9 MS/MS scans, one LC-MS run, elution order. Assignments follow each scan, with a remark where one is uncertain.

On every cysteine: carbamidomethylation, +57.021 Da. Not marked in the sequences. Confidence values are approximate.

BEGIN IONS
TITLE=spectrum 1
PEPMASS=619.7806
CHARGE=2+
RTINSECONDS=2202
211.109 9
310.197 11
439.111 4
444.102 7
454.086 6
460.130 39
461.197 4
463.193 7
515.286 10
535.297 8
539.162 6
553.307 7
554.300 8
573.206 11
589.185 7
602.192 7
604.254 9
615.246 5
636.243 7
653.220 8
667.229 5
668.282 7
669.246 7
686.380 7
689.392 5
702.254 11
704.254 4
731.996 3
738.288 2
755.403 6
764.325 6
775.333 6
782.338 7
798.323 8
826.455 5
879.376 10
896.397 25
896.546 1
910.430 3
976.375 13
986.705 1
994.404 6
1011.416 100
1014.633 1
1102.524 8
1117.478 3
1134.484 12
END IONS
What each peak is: {"896.397": "y7", "1011.416": "y8", "879.376": "y7-NH3", "994.404": "y8-NH3", "211.109": "b2-NH3", "669.246": "b6-H2O", "782.338": "b7-H2O", "460.130": "DNDD internal"}
Top candidate: NLDNDDIEYK (confidence 60%); or another sequence or form (confidence 40%)

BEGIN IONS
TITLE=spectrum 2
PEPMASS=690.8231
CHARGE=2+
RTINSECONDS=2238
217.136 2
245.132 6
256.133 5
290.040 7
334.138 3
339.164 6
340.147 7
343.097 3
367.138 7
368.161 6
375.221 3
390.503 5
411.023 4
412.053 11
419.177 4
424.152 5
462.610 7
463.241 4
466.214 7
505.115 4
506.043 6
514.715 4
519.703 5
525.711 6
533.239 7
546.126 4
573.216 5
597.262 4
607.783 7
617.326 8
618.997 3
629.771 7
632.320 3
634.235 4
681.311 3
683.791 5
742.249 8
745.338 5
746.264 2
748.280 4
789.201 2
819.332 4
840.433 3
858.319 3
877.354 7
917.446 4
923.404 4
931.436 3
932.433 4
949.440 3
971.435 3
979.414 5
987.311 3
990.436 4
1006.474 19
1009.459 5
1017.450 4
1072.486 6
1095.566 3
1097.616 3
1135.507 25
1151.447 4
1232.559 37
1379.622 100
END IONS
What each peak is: nothing assigned
Top candidate: not identified
A peptide near this m/z would explain some peaks: FPEGTSEEQIDK (2+), giving y3 375.221, b8 877.354, y9 1006.474, y10 1135.507, y11 1232.559

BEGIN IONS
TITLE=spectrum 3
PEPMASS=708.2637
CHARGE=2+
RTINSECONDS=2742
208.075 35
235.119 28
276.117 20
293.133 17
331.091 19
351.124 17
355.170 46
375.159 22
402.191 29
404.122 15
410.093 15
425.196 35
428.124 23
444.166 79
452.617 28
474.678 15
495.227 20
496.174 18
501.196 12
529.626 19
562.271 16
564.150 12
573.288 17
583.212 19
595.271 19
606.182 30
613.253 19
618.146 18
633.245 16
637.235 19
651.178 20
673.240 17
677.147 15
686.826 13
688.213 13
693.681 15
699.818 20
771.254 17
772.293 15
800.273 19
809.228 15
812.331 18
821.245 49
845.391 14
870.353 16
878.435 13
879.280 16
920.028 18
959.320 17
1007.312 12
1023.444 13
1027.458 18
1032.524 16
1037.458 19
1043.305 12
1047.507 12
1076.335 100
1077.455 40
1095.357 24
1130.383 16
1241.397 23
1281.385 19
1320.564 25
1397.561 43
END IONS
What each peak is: nothing assigned
Top candidate: no peptide assigned

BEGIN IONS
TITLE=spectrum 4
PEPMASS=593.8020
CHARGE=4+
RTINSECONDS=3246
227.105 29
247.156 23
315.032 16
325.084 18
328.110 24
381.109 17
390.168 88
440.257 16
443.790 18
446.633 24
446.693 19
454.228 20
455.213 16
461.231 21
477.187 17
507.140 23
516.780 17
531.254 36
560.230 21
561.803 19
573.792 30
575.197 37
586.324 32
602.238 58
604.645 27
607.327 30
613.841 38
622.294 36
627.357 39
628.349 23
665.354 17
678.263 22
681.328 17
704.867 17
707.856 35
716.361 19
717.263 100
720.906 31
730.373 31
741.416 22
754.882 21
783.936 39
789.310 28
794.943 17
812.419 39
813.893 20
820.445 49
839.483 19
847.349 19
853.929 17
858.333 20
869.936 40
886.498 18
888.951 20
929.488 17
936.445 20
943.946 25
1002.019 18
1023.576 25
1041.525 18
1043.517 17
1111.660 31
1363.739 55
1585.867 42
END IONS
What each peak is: nothing assigned
Top candidate: unidentified

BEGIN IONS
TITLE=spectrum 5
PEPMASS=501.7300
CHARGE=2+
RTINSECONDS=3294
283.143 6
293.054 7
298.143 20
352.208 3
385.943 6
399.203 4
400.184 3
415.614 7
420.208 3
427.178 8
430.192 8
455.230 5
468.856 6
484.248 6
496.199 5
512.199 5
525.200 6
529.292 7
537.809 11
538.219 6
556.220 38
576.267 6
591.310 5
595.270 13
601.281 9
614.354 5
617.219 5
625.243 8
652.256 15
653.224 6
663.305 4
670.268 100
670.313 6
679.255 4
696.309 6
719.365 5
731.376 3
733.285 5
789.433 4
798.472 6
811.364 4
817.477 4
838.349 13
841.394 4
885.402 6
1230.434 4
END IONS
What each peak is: nothing assigned
Top candidate: no reliable match

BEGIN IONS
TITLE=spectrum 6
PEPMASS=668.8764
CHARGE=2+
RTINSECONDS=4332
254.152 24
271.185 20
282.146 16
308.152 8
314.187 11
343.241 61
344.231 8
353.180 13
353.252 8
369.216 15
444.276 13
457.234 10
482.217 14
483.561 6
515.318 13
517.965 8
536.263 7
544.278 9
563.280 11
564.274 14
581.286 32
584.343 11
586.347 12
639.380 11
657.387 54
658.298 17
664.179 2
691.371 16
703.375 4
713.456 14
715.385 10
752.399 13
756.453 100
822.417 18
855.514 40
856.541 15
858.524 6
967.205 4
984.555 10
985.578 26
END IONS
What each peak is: nothing assigned
Top candidate: no peptide assigned

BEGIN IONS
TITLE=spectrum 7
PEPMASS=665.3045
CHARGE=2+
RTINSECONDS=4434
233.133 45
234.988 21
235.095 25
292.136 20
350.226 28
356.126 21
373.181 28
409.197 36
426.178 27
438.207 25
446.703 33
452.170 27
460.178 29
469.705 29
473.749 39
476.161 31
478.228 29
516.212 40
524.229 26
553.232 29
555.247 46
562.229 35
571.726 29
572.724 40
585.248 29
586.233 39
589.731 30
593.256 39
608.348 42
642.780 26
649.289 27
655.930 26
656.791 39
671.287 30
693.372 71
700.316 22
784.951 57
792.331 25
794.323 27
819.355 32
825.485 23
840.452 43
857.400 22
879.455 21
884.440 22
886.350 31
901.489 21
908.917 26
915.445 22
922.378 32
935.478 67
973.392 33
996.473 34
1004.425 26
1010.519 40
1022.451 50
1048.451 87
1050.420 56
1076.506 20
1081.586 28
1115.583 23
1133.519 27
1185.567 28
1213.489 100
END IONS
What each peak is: nothing assigned
Top candidate: unidentified

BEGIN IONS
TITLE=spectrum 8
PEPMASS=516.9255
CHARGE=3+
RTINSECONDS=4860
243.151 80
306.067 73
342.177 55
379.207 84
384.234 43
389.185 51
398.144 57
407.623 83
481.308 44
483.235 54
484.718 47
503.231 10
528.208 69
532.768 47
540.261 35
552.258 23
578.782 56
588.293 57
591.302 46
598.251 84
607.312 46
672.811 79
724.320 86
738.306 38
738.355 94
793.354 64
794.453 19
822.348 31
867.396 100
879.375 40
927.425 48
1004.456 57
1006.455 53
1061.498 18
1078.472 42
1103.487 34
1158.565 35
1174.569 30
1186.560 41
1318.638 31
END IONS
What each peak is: nothing assigned
Top candidate: unidentified

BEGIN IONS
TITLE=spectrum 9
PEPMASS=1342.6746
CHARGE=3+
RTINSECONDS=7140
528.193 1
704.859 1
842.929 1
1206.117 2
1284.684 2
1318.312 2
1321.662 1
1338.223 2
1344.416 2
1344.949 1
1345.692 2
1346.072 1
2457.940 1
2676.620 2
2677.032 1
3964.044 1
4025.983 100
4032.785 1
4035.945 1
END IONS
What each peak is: nothing assigned
Top candidate: none found

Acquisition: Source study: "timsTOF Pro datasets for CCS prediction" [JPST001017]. The sample was sourced from Escherichia coli. Tryptic digest of Escherichia coli proteins was fractionated by strong cation exchange (SCX) StageTips and measured on a trapped ion mobility instrument. The data serve to test a model that predicts peptide collision cross section (CCS) values. Tryptic digest of E. coli proteins, SCX StageTip fractionation, LC-MS/MS on timsTOF Pro with trapped ion mobility. Conditions of this sample: run type: fraction series; extract: tryptic digest, SCX StageTip fractionation; fraction: SCX fraction 2. Protease: trypsin. Instrument used: timsTOF Pro.